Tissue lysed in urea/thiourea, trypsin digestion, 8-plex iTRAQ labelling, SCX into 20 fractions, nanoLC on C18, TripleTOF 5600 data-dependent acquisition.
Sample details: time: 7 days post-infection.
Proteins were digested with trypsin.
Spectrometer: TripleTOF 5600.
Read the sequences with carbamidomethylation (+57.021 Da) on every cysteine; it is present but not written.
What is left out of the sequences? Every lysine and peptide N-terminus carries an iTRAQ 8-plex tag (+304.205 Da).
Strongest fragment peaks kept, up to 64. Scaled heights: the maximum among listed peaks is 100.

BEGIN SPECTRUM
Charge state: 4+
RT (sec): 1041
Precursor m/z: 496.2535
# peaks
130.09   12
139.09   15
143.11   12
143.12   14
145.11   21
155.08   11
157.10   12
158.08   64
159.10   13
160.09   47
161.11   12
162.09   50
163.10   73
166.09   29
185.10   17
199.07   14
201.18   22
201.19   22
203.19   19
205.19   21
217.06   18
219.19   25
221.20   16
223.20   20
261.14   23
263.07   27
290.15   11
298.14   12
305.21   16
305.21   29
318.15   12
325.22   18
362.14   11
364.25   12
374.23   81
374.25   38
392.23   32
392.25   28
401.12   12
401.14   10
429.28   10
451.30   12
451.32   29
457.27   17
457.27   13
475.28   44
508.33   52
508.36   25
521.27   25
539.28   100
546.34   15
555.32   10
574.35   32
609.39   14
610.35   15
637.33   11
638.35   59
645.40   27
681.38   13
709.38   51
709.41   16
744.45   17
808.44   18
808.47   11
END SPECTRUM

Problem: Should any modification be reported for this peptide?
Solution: The answer is yes: oxidation on M2 and oxidation on M6.

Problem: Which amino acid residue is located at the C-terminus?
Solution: K, lysine.

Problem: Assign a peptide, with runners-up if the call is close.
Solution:
#1 SM[Oxidation]VAVM[Oxidation]DSDTTGK	near certain, 99%

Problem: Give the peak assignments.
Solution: 451.32: y1 +K | 508.33: y2 +G | 609.39: y3 +T | 392.25: b1 +S | 539.28: b2 +M[Oxidation] | 638.35: b3 +V | 709.38: b4 +A | 808.47: b5 +V | 808.44: y5-NH3 | 521.27: b2-H2O | 574.35: b3-CH4SO | 744.45: b5-CH4SO | 364.25: a1 | 610.35: a3 | 318.15: internal M[Oxidation]VA | 362.14: internal VM[Oxidation]D | 305.21: tag ion